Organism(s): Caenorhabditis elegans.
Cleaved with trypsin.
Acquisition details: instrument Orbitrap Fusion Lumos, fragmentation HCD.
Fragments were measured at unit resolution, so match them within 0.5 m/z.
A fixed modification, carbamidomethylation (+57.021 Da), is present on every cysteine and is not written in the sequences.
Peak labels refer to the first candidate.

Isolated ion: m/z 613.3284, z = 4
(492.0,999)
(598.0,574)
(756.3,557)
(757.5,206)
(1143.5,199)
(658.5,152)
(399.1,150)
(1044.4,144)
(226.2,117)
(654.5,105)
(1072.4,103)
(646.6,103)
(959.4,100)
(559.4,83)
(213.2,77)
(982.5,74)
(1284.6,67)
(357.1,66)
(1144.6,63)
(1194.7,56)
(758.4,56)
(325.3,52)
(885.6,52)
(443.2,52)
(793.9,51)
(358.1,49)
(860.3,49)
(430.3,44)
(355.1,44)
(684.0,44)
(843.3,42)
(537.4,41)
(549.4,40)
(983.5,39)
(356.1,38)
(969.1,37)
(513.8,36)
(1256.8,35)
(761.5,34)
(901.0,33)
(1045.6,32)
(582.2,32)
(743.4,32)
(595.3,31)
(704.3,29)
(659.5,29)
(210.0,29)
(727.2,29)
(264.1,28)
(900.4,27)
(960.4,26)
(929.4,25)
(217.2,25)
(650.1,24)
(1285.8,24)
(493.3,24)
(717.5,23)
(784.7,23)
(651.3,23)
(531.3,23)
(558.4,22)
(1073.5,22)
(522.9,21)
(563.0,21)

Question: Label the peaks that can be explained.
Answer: y_11(3+) = 399.1, y_4 = 430.3, y_8(2+) = 443.2, y_9(2+) = 492.0, y_10(2+) = 549.4, y_5 = 559.4, y_11(2+) = 598.0, y_17(3+) = 646.6, y_12(2+) = 654.5, y_6 = 658.5, y_6 iso1 = 659.5, y_20(3+) = 756.3, y_7 = 757.5, y_7 iso1 = 758.4, y_14(2+) = 761.5, y_8 = 885.6, y_16(2+) = 900.4, b_8 = 929.4, y_17(2+) = 969.1, y_9 = 982.5, y_9 iso1 = 983.5, b_9 = 1044.4, b_9 iso1 = 1045.6, b_10 = 1143.5, b_10 iso1 = 1144.6, y_11 = 1194.7

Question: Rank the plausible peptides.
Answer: ALSELHDYDVIPDPKVVEAALR
Probability correct: 0.99
Runners-up: -

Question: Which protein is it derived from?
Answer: Cytochrome c oxidase subunit 5A, mitochondrial (cox-5A, P55954), residues 65 to 86.